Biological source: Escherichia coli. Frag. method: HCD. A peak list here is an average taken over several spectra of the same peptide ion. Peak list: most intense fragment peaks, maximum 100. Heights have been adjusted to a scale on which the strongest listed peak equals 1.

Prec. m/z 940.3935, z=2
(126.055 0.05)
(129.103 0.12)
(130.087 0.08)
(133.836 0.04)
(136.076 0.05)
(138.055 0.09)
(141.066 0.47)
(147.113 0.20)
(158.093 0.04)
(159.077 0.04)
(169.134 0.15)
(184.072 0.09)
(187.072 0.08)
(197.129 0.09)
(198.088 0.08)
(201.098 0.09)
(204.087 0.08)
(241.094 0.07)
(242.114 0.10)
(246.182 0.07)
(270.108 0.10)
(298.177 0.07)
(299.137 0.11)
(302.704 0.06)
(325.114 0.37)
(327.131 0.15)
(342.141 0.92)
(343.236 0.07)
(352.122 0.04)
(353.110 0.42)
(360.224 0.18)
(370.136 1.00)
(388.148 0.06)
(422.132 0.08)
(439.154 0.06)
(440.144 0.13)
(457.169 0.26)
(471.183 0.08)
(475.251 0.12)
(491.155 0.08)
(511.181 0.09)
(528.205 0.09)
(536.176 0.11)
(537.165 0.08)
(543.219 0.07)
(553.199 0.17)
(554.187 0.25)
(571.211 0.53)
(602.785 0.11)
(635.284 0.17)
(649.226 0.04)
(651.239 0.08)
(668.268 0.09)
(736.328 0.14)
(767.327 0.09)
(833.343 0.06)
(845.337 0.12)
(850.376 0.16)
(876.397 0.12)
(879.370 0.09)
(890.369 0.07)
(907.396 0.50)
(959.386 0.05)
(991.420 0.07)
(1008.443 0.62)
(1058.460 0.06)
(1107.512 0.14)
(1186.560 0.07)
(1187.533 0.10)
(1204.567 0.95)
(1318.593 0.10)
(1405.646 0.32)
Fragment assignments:
y1-H2O 129.103
y1-NH3 130.087
y1 147.113
y2 246.182
int(PVT) 298.177
int(SNP) 299.137
y3 360.224
int(GESN) 388.148
y4 475.251
int(NTC(cam)D) 491.155
y11++ 602.785
y5 635.284
y6 736.328
y7-NH3 833.343
y7 850.376
y8-NH3 890.369
y8 907.396
y9-NH3 991.420
y9 1008.443
y10 1107.512
y11-H2O 1186.560
y11-NH3 1187.533
y11 1204.567
y13 1405.646
Ranked matches:
#1 (succ)-GMGESNPVTGNTC(cam)DNVK (0.99)
Share of listed intensity explained: 38%
Protein match: Outer membrane protein A (ompA, P0A910)
Residues: 299-315